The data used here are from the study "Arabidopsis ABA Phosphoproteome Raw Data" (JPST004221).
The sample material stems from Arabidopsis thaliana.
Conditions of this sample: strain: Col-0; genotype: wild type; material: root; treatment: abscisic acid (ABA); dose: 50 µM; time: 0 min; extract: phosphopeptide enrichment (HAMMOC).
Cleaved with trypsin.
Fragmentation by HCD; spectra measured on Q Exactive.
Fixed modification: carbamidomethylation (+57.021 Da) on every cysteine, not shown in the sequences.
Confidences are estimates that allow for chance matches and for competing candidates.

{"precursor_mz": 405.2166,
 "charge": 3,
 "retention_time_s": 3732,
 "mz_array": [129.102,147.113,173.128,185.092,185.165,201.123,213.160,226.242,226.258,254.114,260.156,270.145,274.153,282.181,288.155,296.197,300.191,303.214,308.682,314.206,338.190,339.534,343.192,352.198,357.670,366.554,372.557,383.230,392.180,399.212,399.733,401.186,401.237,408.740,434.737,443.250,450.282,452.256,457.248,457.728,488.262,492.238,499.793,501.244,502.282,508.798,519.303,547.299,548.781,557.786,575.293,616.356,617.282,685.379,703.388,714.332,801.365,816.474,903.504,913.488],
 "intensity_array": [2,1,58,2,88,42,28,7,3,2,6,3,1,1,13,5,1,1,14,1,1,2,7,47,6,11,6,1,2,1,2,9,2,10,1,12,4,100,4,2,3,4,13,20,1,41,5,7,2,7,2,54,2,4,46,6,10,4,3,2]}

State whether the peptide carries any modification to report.
Yes. On the peptide: phosphorylation on S7.

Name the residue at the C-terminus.
That is lysine (K).

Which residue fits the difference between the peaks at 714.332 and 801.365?
Spacing 87.033 -> serine (S), residue mass 87.032.

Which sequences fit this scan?
VLSLSPS[Phospho]FRK
ID confidence: 99%

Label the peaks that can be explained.
y8-H3PO4++ (452.256), a2+ (185.165), int. LS-CO (173.128), y5-H3PO4+ (616.356), y6-H3PO4++ (352.198), y6-H3PO4+ (703.388), int. LS (201.123), y9-H3PO4++ (508.798), b2+ (213.160), y8++ (501.244), y5-H3PO4++ (308.682), int. SLS (288.155), y6+ (801.365), y7-H3PO4++ (408.740), y6++ (401.186), y9++ (557.786), y5+ (714.332), y4-H3PO4++ (260.156), p-H3PO4+++ (372.557), y5++ (357.670), int. LSL-H2O (296.197), y4-H3PO4+ (519.303), y8-H2O++ (492.238), y7-H3PO4+ (816.474), y3+ (450.282), int. SLS-H2O (270.145), y8-H3PO4+ (903.504), y9-H2O++ (548.781), int. LSLS (401.237), y4+ (617.282), y6-H2O++ (392.180), y7++ (457.728), int. SP (185.092), y1-H2O+ (129.102), p-H2O+++ (399.212), b3+ (300.191), y1+ (147.113), b3-H2O+ (282.181), int. LSL (314.206), y2+ (303.214)

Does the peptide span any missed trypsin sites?
Cleavage was missed after R9, for a total of 1.

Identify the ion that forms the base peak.
m/z 452.256 represents y8-H3PO4++, namely the last 8 residues (SLSPSFRK), charge 2+ after loss of phosphoric acid.